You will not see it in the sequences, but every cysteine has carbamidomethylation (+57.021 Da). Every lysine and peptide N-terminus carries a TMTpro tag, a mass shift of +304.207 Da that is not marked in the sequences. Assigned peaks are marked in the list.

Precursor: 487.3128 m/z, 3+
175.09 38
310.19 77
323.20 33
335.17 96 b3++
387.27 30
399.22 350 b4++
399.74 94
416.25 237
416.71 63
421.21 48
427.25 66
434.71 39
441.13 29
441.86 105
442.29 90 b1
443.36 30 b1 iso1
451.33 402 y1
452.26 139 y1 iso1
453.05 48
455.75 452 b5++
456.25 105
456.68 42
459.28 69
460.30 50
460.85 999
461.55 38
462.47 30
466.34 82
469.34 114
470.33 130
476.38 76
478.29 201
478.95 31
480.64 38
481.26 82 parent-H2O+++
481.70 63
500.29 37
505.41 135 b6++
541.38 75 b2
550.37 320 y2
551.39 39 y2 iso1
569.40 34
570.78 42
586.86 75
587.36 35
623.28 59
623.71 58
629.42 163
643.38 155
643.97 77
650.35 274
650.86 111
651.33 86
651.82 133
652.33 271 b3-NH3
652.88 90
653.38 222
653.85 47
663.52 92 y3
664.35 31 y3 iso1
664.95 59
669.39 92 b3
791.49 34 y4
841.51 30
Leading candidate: HVQQLVK
Est. probability: 99%
Molecular formula: C54[13C]14H116N14[15N]4O16; Mass error: -0.1 ppm; Share of listed intensity explained: 36%; Cleavages seen: 6 of 6; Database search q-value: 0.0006; Observed mass: 1458.917 Da; Stretches of unproven order: none

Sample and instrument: The biological material was derived from Streptomyces formicae. The sample: material: whole-cell biomass; medium: SFM agar; time: 5 days growth. Proteins were cut into peptides with trypsin. Recorded with CID fragmentation (instrument: Orbitrap Eclipse). Expect fragment mass errors of up to 0.5 m/z.